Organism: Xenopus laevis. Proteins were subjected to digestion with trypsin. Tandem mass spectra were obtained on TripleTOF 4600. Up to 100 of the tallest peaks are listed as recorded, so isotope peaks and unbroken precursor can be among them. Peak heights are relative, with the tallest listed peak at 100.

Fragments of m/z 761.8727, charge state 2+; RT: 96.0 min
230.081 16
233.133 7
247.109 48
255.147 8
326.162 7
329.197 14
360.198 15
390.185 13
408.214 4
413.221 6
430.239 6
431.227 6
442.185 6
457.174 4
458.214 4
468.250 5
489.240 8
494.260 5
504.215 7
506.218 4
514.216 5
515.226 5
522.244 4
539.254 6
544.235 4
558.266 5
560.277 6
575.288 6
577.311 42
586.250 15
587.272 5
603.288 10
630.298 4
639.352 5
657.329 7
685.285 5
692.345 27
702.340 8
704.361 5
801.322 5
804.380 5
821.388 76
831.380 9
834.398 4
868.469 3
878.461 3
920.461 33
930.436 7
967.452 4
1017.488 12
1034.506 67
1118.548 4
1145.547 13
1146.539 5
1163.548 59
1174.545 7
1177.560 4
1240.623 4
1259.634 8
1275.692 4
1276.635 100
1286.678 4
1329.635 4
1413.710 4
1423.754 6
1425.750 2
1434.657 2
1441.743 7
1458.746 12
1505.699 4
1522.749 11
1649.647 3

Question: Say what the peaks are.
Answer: 329.197 -> y3 | 430.239 -> y4 | 577.311 -> y5 | 692.345 -> y6 | 821.388 -> y7 | 920.461 -> y8 | 1034.506 -> y9 | 1163.548 -> y10 | 1276.635 -> y11 | 247.109 -> b2 | 360.198 -> b3 | 489.240 -> b4 | 603.288 -> b5 | 702.340 -> b6 | 831.380 -> b7 | 255.147 -> y2-17 | 413.221 -> y4-17 | 560.277 -> y5-17 | 1017.488 -> y9-17 | 1145.547 -> y10-18 | 630.298 -> y11-17(2+) | 586.250 -> b5-17 | 575.288 -> a5 | 504.215 -> int M(ox)LEN

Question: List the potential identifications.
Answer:
1. VM(ox)LENVEDFTGPR	high

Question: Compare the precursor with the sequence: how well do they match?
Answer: Computed m/z 761.8639, giving +11.5 ppm error.

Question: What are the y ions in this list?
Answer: y3, y4, y5, y6, y7, y8, y9, y10 and y11.

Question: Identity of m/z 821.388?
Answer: m/z 821.388, ion y7, the last 7 residues (EDFTGPR), charge 1+.